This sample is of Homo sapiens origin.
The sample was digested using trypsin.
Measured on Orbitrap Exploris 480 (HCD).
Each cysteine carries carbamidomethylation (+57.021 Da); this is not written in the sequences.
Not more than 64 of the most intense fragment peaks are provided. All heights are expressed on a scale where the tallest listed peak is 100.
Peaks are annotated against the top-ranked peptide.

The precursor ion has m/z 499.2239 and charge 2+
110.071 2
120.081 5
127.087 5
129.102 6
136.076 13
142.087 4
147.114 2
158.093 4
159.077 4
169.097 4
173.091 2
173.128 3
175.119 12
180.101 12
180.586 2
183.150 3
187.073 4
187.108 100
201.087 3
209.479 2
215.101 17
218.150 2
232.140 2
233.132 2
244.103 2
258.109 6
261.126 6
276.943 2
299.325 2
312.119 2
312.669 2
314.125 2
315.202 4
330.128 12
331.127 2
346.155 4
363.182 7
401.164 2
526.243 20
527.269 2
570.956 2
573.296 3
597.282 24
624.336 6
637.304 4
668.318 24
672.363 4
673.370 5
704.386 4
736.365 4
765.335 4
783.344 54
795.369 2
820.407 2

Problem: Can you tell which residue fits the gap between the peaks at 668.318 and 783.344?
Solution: Gap 115.026: aspartate (D), residue mass 115.027.

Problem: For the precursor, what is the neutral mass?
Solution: 996.433 Da = 2 × (m/z − 1.00728).

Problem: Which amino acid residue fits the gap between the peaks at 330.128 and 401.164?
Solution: The peaks are 71.036 apart, matching alanine (A) with residue mass 71.037.

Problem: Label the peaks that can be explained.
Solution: y1 +R 175.119, y2 +G 232.140, y3 +M 363.182, y4 +Y 526.243, y5 +A 597.282, y6 +A 668.318, y7 +D 783.344, b2 +DV 215.101, b3 +D 330.128, b4 +A 401.164, y1-NH3 158.093, y3-NH3 346.155, y7-H2O 765.335, b3-H2O 312.119, a2 187.108, internal-DA-CO 159.077, internal-DA 187.073, internal-DAA 258.109, Y immonium 136.076

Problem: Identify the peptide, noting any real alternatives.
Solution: DVDAAYMGR 0.99

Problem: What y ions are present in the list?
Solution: y1, y2, y3, y4, y5, y6 and y7.

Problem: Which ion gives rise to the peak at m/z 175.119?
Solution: m/z 175.119 corresponds to y1, i.e. the last residue (R), charge 1+.